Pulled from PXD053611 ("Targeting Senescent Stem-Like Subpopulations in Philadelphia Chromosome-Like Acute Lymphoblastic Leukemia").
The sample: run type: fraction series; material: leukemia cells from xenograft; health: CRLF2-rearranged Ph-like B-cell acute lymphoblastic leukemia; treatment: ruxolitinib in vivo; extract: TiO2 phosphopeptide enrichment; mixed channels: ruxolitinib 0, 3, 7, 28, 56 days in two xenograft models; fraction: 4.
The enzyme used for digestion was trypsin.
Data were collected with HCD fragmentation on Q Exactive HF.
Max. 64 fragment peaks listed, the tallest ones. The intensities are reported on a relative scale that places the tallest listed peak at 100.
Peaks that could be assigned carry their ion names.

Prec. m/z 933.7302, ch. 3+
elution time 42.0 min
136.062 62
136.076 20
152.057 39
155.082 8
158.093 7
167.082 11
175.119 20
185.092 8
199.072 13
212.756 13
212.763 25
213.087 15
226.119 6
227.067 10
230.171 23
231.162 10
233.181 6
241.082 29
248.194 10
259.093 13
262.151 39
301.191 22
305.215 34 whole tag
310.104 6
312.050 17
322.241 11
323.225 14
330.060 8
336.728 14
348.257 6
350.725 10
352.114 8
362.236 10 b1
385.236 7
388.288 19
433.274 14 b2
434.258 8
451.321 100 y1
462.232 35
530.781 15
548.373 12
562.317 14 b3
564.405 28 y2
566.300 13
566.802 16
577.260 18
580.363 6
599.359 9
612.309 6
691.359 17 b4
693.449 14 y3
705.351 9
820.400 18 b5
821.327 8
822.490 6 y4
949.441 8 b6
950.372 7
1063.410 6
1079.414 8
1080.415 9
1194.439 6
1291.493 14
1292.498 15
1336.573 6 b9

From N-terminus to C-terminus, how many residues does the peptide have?
Length: 18 residues.

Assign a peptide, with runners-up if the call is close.
[+304.2071]-GAEEEEEEEDDDS[+79.9663]EEEIK[+304.2071]
Probability: 0.99
Other possibilities: n/a